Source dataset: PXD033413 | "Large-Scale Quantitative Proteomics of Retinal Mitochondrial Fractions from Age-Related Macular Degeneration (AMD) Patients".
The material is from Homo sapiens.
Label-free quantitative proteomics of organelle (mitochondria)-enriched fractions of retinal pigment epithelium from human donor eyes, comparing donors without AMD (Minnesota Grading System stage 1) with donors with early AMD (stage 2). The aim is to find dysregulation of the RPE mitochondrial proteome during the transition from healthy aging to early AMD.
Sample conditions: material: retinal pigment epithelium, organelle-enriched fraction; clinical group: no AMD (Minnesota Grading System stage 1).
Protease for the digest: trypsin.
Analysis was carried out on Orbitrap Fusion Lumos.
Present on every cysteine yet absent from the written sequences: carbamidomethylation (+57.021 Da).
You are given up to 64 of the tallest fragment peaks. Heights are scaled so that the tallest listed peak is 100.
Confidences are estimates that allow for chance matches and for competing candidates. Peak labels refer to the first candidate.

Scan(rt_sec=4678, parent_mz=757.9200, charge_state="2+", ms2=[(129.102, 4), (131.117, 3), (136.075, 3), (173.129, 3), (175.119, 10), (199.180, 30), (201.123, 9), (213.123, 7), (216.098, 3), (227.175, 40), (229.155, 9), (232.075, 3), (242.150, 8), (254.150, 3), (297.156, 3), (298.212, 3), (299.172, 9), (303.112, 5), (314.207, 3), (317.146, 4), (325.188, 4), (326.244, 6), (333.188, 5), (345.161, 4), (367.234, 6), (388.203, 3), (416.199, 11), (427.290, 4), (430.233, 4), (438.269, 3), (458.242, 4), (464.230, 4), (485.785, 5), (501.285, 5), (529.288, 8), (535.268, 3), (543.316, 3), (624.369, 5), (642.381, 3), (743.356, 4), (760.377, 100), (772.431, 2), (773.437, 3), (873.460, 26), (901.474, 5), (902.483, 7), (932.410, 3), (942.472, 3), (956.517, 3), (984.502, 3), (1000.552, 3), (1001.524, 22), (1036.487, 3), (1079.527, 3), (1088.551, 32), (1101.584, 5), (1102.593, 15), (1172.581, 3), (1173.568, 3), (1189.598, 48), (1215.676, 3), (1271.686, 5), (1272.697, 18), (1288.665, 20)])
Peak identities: 175.12 (y1 +R), 333.19 (y3 +GT), 464.23 (y4 +M), 535.27 (y5 +A), 760.38 (y7 +PQ), 873.46 (y8 +L), 1001.52 (y9 +Q), 1088.55 (y10 +S), 1189.60 (y11 +T), 1288.67 (y12 +V), 227.18 (b2 +LL), 326.24 (b3 +V), 427.29 (b4 +T), 642.38 (b6 +SQ), 743.36 (y7-NH3), 1172.58 (y11-NH3), 624.37 (b6-H2O), 199.18 (a2), 173.13 (internal-VT-CO), 201.12 (internal-VT), 216.10 (internal-SQ), 297.16 (internal-PQA), 314.21 (internal-LVT), 317.15 (internal-TSQ), 430.23 (internal-TSQL)
Rank 1: LLVTSQLPQAMGTR (0.99)
Modifications: none | Calculated mass: 1513.8286 Da | Explained intensity: 66% | Bond coverage: 10 of 13 | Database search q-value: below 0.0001 | Protein: Transmembrane protein 268 (TMEM268, Q5VZI3) | Organism: Homo sapiens
Apparently also in the isolation window: IQGLTVEQAEAVVR (2+, m/z 756.92): 242.15 (b2), 299.17 (b3), 772.43 (y7), 901.47 (y8), 1101.58 (y10)